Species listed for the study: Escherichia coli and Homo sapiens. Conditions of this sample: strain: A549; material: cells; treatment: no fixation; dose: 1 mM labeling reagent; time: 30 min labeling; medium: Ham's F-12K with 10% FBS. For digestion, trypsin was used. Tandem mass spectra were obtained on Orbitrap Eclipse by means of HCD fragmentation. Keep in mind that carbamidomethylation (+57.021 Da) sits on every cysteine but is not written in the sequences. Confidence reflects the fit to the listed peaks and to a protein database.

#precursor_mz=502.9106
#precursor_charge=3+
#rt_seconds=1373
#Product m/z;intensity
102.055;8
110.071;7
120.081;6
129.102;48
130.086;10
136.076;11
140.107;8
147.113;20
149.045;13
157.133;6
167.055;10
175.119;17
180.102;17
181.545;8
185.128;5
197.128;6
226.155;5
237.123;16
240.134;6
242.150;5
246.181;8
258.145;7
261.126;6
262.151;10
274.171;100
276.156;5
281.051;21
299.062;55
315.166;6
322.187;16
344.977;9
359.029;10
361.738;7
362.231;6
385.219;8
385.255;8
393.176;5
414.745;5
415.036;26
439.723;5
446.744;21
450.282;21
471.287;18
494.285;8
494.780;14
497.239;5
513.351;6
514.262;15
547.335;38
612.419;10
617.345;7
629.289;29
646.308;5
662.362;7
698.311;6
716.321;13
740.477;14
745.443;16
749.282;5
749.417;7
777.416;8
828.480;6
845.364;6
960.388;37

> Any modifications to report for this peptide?
Yes: deamidation on N5.

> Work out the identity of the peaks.
immonium E	102.055
immonium F	120.081
y(1)+	175.119
y(4)++	274.171
y(2)+	322.187
b(3)+	385.219
y(7)++	439.723
y(3)+	450.282
y(8)++	497.239
b(4)+	514.262
y(4)+	547.335
b(5)+	629.289
y(5)+	662.362
b(6)-H2O+	698.311
b(6)+	716.321
b(7)+	845.364
b(8)+	960.388

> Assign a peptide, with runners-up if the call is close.
REVEN[+0.9840]SEDPKFR
Confidence: very strong
Could also be: nothing close

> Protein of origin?
Vinculin (VCL, P18206, Homo sapiens), residues 769 to 780.